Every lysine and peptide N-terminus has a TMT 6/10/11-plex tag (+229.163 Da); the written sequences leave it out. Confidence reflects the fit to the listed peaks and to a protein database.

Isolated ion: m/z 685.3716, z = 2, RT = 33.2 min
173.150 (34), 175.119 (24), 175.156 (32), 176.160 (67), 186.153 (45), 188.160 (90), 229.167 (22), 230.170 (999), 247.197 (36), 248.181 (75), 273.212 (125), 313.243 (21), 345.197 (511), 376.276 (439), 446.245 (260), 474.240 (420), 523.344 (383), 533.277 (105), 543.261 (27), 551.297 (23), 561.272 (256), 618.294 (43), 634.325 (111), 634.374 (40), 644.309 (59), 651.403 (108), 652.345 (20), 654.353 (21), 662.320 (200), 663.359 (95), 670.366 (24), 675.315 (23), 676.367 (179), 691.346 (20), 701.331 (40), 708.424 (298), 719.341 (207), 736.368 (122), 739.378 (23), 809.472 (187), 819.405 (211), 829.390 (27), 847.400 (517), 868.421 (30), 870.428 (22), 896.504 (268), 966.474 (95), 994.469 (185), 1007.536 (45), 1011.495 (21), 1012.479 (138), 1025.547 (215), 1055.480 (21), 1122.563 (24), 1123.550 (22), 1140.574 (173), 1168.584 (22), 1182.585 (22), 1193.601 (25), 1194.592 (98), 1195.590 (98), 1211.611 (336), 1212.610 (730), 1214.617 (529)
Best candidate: DESTGQFK [almost certain, 99%]
Modifications: only the fixed ones | Elemental formula: C54[13C]8H98N12[15N]2O20 | Calculated monoisotopic mass: 1368.7291 Da | Mass error: -0.3 ppm | Bonds covered: 7 of 7 | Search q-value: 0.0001 | Order not shown by the fragments: none
Fragment ions: 230.170 (intact tag), 847.400 (b6), 345.197 (b1), 376.276 (y1), 474.240 (b2), 523.344 (y2), 708.424 (y4), 896.504 (y6), 446.245 (a2), 561.272 (b3), 1025.547 (y7), 819.405 (a6), 719.341 (b5), 662.320 (b4), 809.472 (y5), 994.469 (b7), 676.367 (precursor-H2O²⁺), 634.325 (a4), 651.403 (y3), 533.277 (a3), 966.474 (a7), 644.309 (b4-H2O), 1007.536 (y7-H2O), 634.374 (y3-NH3), 701.331 (b5-H2O), 543.261 (b3-H2O), 829.390 (b6-H2O), 691.346 (a5)

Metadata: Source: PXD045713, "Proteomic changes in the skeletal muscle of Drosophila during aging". Species sampled: Drosophila melanogaster. Recorded for this sample: run type: fraction series; strain: w1118; material: thorax (skeletal muscle), male; mixed conditions: age 1 week and 8 weeks; fraction: 6. Protein cleavage by trypsin. Instrument used: Orbitrap Fusion. Fragmentation used: HCD.